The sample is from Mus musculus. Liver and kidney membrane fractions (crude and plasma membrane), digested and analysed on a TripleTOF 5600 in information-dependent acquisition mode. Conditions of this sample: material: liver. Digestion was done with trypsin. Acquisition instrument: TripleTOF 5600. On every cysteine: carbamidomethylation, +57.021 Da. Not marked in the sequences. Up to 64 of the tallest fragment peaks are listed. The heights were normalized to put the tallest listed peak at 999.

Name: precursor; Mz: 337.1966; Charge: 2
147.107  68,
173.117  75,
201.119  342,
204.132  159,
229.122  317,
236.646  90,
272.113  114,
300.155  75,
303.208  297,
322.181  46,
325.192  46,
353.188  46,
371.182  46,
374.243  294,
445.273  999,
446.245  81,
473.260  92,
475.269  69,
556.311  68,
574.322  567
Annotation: 204.132 (y2 +GK); 303.208 (y3 +V); 374.243 (y4 +A); 445.273 (y5 +A); 574.322 (y6 +E); 229.122 (b2 +VE); 300.155 (b3 +A); 556.311 (y6-H2O); 353.188 (b4-H2O)
Top candidate: VEAAVGK
ID confidence: 0.99
Mods: none | Formula: C29H52N8O10 | Precursor error: -3.0 ppm | Intensity explained: 73% | Cleavages seen: 5 of 6 | Organism: Mus musculus | Observed mass: 672.379 Da